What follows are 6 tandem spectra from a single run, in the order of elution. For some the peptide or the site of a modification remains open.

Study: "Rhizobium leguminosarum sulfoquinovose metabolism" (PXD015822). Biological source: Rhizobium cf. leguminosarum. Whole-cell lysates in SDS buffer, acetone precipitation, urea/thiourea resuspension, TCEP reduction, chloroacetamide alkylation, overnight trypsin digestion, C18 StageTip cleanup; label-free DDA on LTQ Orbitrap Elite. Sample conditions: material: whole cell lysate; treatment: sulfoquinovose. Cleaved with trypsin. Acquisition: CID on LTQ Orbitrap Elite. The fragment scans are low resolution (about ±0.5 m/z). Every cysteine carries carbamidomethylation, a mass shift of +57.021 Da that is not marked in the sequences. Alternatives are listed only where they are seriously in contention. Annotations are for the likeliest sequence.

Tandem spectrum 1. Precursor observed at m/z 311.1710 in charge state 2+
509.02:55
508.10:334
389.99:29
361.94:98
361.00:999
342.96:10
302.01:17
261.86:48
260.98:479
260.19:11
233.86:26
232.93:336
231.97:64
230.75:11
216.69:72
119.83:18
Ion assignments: no ion series assigned
Leading candidate: unknown

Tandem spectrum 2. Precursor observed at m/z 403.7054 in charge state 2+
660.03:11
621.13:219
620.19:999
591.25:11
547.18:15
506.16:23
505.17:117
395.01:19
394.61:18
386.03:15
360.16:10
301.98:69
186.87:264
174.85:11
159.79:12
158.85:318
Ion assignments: a2 = 158.85 | b2 = 186.87 | b3 = 301.98 | y4 = 505.17 | y4 M+1 = 506.16 | y5 = 620.19 | y5 M+1 = 621.13
Leading candidate: SVDPNFK
Reliability: 75%
Runners-up: something unlisted (25%)

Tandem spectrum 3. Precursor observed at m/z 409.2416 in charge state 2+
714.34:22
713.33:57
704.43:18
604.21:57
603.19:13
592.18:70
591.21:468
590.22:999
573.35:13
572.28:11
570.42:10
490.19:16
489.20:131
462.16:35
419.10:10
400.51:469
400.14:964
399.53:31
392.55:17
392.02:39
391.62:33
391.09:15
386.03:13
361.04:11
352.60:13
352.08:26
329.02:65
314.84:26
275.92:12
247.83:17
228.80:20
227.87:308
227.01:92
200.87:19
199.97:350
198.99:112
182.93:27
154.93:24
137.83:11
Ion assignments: a2 = 199.97 | b2 = 227.87 | b3 = 329.02 | y7++ = 352.08 | prec-H2O++ = 400.14 | y5 = 489.20 | y5 M+1 = 490.19 | y6 = 590.22 | y6 M+1 = 591.21
Leading candidate: NLTGAITK
Reliability: 80%
Runners-up: something unlisted (20%)

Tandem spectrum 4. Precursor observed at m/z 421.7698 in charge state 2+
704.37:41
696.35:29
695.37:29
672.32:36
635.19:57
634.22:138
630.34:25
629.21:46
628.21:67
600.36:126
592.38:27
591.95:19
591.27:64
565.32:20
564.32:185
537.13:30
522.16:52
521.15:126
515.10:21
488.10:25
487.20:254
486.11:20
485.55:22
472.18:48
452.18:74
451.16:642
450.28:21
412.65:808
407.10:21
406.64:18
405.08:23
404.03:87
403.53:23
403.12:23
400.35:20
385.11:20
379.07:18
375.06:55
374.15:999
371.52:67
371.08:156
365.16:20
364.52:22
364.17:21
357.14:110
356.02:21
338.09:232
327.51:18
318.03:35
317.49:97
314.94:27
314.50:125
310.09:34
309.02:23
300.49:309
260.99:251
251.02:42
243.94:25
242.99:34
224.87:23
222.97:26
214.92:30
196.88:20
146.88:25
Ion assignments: y1 = 146.88 | y2 = 260.99 | y5++ = 300.49 | b3-H2O = 338.09 | y3-NH3 or y6++ = 357.14 | y3 = 374.15 | y3 M+1 = 375.06 | prec-H2O++ = 412.65 | b4-H2O = 451.16 | b4-H2O M+1 = 452.18 | y4 = 487.20 | y4 M+1 = 488.10 | b5-H2O = 564.32 | b5-H2O M+1 = 565.32 | y5 = 600.36
Leading candidate: ELLIINK
Reliability: 90%
Bonds covered: 5 of 6 | Order not fixed by the main ion series: E1-L2

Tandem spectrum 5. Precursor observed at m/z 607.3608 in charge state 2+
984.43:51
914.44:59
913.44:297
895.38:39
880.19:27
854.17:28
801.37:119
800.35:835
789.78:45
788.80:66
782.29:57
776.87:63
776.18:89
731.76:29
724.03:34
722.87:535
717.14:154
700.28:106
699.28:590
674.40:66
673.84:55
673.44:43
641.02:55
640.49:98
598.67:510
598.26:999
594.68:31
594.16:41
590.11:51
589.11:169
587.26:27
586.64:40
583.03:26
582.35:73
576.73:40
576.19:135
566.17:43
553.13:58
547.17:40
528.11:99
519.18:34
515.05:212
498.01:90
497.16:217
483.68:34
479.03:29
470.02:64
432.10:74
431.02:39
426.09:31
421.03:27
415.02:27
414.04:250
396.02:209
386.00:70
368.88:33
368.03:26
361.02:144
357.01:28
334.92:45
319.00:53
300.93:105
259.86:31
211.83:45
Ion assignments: b4 = 300.93 | y3 = 319.00 | a5 = 386.00 | b5-H2O = 396.02 | b5 = 414.04 | y4 = 432.10 | b6-H2O = 497.16 | b6-H2O M+1 = 498.01 | b6 = 515.05 | y11++ = 528.11 | b7-H2O = 594.16 | prec-H2O++ = 598.26 | y7 = 699.28 | y7 M+1 = 700.28 | y8 = 800.35 | y8 M+1 = 801.37 | y9 = 913.44 | y9 M+1 = 914.44 | y10 = 984.43
Leading candidate: GTAALTPAVITAK
Reliability: 95%
Bonds covered: 7 of 12 | Order not fixed by the main ion series: G1-T2, P7-V9, T11-K13

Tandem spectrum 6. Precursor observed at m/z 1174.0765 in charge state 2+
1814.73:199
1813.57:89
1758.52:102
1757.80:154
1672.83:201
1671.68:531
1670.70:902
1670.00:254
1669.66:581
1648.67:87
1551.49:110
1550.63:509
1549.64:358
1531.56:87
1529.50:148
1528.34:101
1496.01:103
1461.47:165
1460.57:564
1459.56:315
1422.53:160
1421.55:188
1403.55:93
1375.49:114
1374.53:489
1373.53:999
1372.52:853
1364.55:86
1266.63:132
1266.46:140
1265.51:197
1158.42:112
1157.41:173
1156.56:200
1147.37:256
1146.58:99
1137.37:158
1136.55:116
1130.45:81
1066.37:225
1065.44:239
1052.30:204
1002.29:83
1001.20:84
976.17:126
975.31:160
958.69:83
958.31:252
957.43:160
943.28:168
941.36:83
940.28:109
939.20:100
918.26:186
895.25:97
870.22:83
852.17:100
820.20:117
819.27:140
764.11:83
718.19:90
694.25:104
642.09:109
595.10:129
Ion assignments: y5 = 595.10 | y6 = 694.25 | b9-H2O = 870.22 | b10-H2O = 957.43 | b10 = 975.31 | b10 M+1 = 976.17 | y10 = 1146.58 | y12 = 1372.52 | y13 = 1459.56 | y15 = 1669.66 | y17 = 1813.57
Leading candidate: LMTSTGSPLSPEGFTFVYDGIK
Reliability: 90%
Bonds covered: 7 of 21 | From protein: Acetoacetate--CoA ligase (HLI17_16055, A0A7Y2R5L0) | Protein positions: 387-408 | Order not fixed by the main ion series: L1-T5, G6-S7, P8-L9, P11-E12, G13-F16, Y18-K22